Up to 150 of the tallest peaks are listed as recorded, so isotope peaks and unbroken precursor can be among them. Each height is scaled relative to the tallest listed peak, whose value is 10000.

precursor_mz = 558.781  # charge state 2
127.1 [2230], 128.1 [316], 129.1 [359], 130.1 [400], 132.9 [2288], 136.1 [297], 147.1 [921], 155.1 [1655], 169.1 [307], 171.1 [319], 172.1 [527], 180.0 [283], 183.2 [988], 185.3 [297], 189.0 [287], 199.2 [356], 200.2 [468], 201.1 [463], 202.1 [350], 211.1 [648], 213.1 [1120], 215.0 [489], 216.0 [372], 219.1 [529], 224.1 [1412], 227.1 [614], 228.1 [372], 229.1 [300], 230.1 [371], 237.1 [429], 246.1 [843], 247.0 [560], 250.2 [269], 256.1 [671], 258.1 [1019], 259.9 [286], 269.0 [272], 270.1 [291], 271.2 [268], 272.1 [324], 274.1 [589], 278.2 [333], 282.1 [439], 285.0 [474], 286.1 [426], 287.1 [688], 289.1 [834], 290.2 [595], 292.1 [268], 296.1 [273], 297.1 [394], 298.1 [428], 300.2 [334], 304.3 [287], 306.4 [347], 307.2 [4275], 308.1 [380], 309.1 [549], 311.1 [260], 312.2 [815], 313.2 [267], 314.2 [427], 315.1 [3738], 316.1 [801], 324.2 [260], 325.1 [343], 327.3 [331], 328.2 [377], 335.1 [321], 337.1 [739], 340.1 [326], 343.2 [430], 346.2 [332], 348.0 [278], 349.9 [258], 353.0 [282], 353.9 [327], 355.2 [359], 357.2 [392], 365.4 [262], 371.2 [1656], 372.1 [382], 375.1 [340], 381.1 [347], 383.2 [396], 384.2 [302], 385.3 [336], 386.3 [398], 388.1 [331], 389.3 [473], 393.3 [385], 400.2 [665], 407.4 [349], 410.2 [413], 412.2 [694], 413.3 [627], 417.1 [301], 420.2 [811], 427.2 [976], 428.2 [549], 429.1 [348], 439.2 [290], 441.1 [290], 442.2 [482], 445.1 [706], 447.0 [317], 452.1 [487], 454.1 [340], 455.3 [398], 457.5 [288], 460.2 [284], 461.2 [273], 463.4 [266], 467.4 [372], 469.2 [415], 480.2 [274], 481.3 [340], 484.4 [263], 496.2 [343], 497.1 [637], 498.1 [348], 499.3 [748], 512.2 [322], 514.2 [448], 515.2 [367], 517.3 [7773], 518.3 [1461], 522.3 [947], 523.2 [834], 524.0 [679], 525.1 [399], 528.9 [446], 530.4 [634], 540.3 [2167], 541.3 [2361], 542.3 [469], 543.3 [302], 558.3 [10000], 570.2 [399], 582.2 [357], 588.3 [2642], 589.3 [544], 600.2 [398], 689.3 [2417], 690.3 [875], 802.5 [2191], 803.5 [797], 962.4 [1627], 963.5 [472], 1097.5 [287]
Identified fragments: 147.1: y(1)+, 307.2: y(2)+, 420.2: y(3)+, 517.3: y(4)+, 588.3: y(5)+, 689.3: y(6)+, 802.5: y(7)+, 962.4: y(8)+, 530.4: y(9)++, 155.1: b(2)+, 315.1: b(3)+, 600.2: b(6)+, 129.1: y(1)-H2O+, 130.1: y(1)-NH3+, 289.1: y(2)-H2O+, 499.3: y(4)-H2O+, 410.2: b(4)-H2O+, 127.1: a(2)+, 287.1: a(3)+, 400.2: a(4)+, 518.3: y(4)+ iso1, 589.3: y(5)+ iso1, 690.3: y(6)+ iso1, 803.5: y(7)+ iso1, 963.5: y(8)+ iso1
Peptide: GPC(+57.02)LTAPIC(+57.02)K [99%]
Backbone bonds with an ion: 9 of 9 | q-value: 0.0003 | Precursor neutral mass: 1115.547 Da | Order not fixed by the main ion series: none

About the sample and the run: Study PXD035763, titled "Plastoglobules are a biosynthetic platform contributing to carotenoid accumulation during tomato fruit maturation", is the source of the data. Sample species: Solanum lycopersicum. Sample conditions: strain: Micro-Tom; material: fruit plastoglobules. Proteolysis was carried out with trypsin. Source instrument: Orbitrap Exploris 480. Fragment m/z values are accurate only to about 0.5.